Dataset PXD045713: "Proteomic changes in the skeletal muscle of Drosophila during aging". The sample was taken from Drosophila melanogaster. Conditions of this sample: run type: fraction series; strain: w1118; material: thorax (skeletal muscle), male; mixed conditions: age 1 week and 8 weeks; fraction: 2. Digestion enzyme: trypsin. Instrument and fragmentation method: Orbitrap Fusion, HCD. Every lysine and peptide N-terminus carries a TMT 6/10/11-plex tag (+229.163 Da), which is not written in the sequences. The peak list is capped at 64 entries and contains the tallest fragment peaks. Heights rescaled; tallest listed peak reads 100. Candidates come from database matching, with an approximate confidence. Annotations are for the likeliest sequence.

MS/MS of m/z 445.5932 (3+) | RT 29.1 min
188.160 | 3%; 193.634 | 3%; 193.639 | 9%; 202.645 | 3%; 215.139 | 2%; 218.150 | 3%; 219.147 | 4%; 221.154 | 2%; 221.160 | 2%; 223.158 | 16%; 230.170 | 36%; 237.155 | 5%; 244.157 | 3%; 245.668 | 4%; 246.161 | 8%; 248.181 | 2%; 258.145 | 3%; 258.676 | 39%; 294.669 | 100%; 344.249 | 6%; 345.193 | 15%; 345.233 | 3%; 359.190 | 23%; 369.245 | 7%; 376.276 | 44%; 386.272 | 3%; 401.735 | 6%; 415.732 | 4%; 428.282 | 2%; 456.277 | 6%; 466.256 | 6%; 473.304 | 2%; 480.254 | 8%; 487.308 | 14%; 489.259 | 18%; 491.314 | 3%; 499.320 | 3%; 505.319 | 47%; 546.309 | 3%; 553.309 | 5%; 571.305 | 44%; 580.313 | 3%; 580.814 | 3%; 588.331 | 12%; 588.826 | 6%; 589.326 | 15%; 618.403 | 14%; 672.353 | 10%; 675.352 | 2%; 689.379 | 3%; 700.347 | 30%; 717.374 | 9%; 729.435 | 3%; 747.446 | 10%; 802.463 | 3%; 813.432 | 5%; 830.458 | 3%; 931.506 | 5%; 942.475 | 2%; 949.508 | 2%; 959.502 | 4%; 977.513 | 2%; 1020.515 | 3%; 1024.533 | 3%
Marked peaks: [(376.276, "y1"), (505.319, "y2"), (618.403, "y3"), (747.446, "y4"), (949.508, "y6"), (386.272, "b1"), (193.639, "b1++"), (473.304, "b2"), (237.155, "b2++"), (588.331, "b3"), (294.669, "b3++"), (717.374, "b4"), (359.190, "b4++"), (830.458, "b5"), (415.732, "b5++"), (959.502, "b6"), (480.254, "b6++"), (487.308, "y2-H2O"), (244.157, "y2-H2O++"), (729.435, "y4-H2O"), (456.277, "b2-NH3"), (571.305, "b3-NH3"), (700.347, "b4-NH3"), (813.432, "b5-NH3"), (942.475, "b6-NH3"), (689.379, "a4"), (802.463, "a5"), (931.506, "a6"), (230.170, "whole tag")]
Peptide candidates:
* RSDELEK	secure, 99%
Modifications: only the fixed ones
Molecular formula: C51[13C]8H101N13[15N]2O19
Monoisotopic mass: 1333.7607 Da
Mass error: -2.2 ppm
Bond coverage: 6 of 6
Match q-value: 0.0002
Neutral mass: 1333.758 Da
Residues the ladder does not order: none